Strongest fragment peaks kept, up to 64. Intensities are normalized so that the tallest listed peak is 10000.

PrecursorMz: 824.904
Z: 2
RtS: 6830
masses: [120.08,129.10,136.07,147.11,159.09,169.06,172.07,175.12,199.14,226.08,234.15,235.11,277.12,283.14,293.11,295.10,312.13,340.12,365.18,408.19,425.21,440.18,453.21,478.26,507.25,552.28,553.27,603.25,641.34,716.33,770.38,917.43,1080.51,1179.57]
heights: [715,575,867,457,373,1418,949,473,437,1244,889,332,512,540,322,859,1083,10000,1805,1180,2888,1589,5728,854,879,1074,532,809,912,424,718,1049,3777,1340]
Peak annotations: 120.08 = immonium F; 129.10 = y1-18; 136.07 = immonium Y; 147.11 = y1; 169.06 = b2-17; 172.07 = int(NG); 226.08 = b3-17; 234.15 = y2; 277.12 = int(FE); 293.11 = int(EY); 340.12 = b4-17; 365.18 = y3; 453.21 = b5-17; 478.26 = y4; 552.28 = b6-17; 553.27 = int(FEYI); 603.25 = int(YFEY); 641.34 = y5; 770.38 = y6; 917.43 = y7; 1080.51 = y8; 1179.57 = y9
Candidates, best first: {"ANGNLVYFEYIMSK": "99%"}
Mods: none | Formula: C76H113N17O22S | Monoisotopic mass: 1647.7967 Da | Observed mass: 1647.793 Da | Stretches of unproven order: A1-L5

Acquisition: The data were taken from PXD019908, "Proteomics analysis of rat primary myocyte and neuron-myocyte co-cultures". The sample derives from Rattus norvegicus. The study asks how sympathetic neurons affect cardiomyocyte network dynamics and conduction, using neonatal rat cardiomyocyte monocultures and sympathetic stellate neuron–cardiomyocyte co-cultures. Label-free proteomics compared co-cultures with myocyte monocultures. Only the co-culture runs are in this set. Experimental condition: material: neonatal cardiomyocyte and sympathetic neuron co-culture cells; treatment: co-culture with sympathetic stellate neurons. For digestion, trypsin was used. Source instrument: Q Exactive.